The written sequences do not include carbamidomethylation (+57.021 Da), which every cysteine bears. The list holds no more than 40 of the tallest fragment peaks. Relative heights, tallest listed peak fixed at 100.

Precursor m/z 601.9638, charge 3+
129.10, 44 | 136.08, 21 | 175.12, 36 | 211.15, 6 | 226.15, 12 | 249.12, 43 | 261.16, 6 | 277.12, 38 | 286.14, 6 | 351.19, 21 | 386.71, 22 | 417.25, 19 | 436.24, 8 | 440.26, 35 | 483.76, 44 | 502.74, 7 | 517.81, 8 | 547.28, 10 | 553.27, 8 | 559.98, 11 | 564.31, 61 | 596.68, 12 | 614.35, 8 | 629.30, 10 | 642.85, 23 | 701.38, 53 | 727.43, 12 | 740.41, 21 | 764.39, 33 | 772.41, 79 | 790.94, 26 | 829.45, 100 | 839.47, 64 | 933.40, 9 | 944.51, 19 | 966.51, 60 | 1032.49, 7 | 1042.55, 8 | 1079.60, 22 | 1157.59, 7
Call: FENEKNNGVAHFLER (prob. 99%)
Modified residues: none
Formula: C79H118N24O25
Precursor error: -0.2 ppm
Share of listed intensity explained: 45%
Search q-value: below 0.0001
Protein: Cytochrome b-c1 complex subunit 1, mitochondrial (ucr-1, P98080)
Organism: Caenorhabditis elegans
Measured neutral mass: 1802.870 Da
Order not fixed by the main ion series: F1-E2, N3-E4, K5-N6, N7-G8, L13-E14
Ions assigned: y(1) (175.12); a(2) (249.12); int FL (261.16); b(2) (277.12); y(5) 2+ (351.19); y(6) 2+ (386.71); y(3) (417.25); y(7) 2+ (436.24); y(4) (564.31); y(11) 2+ (642.85); y(5) (701.38); y(13) 2+ (764.39); y(6) (772.41); b(8) (933.40); b(9) (1032.49); y(9) (1042.55)
Apparently also in the isolation window: KPTSISLIHGATNTPIR/3 at m/z 602.68, with b(2) (226.15); b(6) (614.35); b(7) (727.43); y(8) (829.45); y(9) (966.51); y(10) (1079.60)

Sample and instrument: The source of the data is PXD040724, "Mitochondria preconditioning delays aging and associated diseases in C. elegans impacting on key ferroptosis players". Organism(s): Caenorhabditis elegans. Recorded for this sample: material: whole worms; extract: tryptic digest of worm lysate. The digest was prepared with trypsin. Instrument: Q Exactive.